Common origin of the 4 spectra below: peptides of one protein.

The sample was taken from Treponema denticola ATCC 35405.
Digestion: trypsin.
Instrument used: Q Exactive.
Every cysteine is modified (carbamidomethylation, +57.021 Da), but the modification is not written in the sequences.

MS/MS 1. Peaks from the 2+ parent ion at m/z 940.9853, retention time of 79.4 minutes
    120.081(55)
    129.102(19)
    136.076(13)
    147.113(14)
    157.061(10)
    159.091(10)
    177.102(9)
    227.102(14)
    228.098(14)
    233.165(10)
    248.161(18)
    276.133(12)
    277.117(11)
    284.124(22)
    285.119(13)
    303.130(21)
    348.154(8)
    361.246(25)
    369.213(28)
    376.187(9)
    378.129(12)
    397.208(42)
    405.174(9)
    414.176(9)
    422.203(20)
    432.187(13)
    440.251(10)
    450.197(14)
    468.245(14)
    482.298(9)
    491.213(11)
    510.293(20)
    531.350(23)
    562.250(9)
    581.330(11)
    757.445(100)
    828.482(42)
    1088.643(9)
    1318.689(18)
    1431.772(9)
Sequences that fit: {"SSAGFIDDFLAPEGIITK": "firm"}
Annotated peaks: imm(F) (120.081), y1-H2O (129.102), y1 (147.113), b2-H2O (157.061), int. PE (227.102), b3-H2O (228.098), y2 (248.161), int. AGF (276.133), int. PEG (284.124), b4-H2O (285.119), b4 (303.130), y3 (361.246), int. FID (376.187), int. DDF (378.129), int. PEGI (397.208), a5 (422.203), b5-H2O (432.187), b5 (450.197), int. FIDD (491.213), int. PEGII (510.293), y5 (531.350), y7 (757.445), y8 (828.482), y10 (1088.643), y12 (1318.689), y13 (1431.772)

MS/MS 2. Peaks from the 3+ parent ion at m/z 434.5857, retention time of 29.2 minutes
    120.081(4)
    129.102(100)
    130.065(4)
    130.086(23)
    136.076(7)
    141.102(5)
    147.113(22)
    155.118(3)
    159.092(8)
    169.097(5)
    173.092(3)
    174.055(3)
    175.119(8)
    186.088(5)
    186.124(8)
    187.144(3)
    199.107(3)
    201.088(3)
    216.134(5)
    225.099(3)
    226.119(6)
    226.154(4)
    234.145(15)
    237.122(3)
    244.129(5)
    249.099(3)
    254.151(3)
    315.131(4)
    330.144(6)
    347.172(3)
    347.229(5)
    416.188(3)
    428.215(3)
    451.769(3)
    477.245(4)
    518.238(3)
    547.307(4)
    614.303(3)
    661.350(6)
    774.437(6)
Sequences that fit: {"GKVDKLNAELSK": "firm"}
Annotated peaks: y1-H2O (129.102), y1-NH3 (130.086), y1 (147.113), b2-NH3 (169.097), b2 (186.124), y2-H2O (216.134), y2 (234.145), int. NAE (315.131), y3 (347.229), int. LNAE (428.215), y8^2+ (451.769), y5 (547.307), y6 (661.350), y7 (774.437)

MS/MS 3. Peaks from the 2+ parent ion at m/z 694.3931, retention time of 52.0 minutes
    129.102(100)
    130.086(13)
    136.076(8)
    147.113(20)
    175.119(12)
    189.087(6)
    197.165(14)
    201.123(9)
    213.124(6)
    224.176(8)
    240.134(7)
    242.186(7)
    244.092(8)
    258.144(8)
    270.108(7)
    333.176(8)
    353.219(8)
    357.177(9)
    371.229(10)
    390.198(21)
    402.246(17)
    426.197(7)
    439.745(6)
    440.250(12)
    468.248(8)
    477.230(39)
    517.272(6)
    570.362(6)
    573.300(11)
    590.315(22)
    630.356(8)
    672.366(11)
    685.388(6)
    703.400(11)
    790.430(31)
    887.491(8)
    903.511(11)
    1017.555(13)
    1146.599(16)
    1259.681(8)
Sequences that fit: {"KLENISLLSGGEK": "firm"}
Annotated peaks: y1-H2O (129.102), y1-NH3 (130.086), y1 (147.113), int. IS (201.123), b2-H2O (224.176), b2 (242.186), int. EN (244.092), y2-H2O (258.144), y3 (333.176), b3-H2O (353.219), int. LEN (357.177), b3 (371.229), y4 (390.198), b4-NH3 (468.248), y5 (477.230), y6 (590.315), b6 (685.388), y7 (703.400), y8 (790.430), y9 (903.511), y10 (1017.555), y11 (1146.599), y12 (1259.681)
Likely co-fragmented peptide: DTSLRVPHGTEGTVIDVQR (3+, m/z 694.03): y1 (175.119), y3 (402.246), y4 (517.272), b5 (573.300), y5 (630.356), b6 (672.366), y8 (887.491)

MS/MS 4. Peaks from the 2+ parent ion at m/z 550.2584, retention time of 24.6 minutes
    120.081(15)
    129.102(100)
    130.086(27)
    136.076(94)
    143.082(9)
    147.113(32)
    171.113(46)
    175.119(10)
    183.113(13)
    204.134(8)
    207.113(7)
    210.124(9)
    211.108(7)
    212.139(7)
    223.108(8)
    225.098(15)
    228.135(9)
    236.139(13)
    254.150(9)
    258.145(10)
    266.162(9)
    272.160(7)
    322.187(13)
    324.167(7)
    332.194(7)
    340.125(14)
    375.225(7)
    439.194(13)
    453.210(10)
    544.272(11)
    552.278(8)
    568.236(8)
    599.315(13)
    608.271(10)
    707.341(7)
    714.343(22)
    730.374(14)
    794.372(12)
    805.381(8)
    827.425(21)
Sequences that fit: {"AAYSVM(ox)EQGK": "firm"}
Annotated peaks: y1-H2O (129.102), y1-NH3 (130.086), imm(Y) (136.076), b2 (143.082), y1 (147.113), y2 (204.134), y3 (332.194), y5-CH4SO (544.272), y5 (608.271), y6 (707.341), y7-CH4SO (730.374), y7 (794.372)

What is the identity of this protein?
Chromosome partition protein Smc (smc, Q73ML2).

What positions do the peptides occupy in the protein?
AAYSVMEQGK (136-145), SSAGFIDDFLAPEGIITK (497-514), GKVDKLNAELSK (653-664), KLENISLLSGGEK (828-840).

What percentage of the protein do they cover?
53 of 980 amino acid residues (5%).